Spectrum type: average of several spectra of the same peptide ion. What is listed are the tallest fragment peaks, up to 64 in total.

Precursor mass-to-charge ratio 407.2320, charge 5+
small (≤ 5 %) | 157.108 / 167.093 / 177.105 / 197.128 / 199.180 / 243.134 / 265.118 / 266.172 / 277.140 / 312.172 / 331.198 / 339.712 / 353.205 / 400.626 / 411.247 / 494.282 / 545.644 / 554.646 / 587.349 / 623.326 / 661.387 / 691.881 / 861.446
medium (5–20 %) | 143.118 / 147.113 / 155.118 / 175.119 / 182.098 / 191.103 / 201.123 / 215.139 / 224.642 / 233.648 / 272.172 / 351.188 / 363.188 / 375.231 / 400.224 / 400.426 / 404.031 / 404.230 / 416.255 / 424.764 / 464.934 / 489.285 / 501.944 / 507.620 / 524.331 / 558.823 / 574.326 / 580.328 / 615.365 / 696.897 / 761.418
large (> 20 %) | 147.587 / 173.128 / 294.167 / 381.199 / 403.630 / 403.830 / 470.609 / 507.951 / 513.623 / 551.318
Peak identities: 147.587 is b2++; 157.108 is y1-H2O; 173.128 is internal-SI-CO; 175.119 is y1; 182.098 is b3-H2O++; 191.103 is b3++; 201.123 is internal-SI; 215.139 is internal-IE-CO; 243.134 is internal-IE; 266.172 is a2; 272.172 is y2; 277.140 is b2-NH3; 294.167 is b2; 331.198 is y5-NH3++; 339.712 is y5++; 353.205 is a3; 363.188 is b3-H2O; 375.231 is y6++; 381.199 is b3; 403.630 is precursor-H2O^5; 403.830 is precursor-NH3^5; 404.031 is precursor-NH3^5 iso1; 404.230 is precursor-NH3^5 iso2; 411.247 is y3-NH3; 416.255 is y10+++; 424.764 is y7++; 470.609 is y11+++; 489.285 is y8++; 494.282 is b4; 513.623 is y12+++; 524.331 is y4-NH3; 551.318 is y13+++; 558.823 is y9-NH3++; 580.328 is y14+++; 615.365 is y10-NH3++; 623.326 is b5; 661.387 is y5-NH3; 696.897 is y11-NH3++; 761.418 is y12-NH3++
Candidates:
#1 RHSIEYLREVAHLRPR, 99%
Formula: C89H146N32O23
Calculated monoisotopic mass: 2031.1239 Da
Order taken from the database: R1-H2, L7-R8, H12-R14

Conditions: organism=Escherichia coli. Spectra were acquired by HCD fragmentation.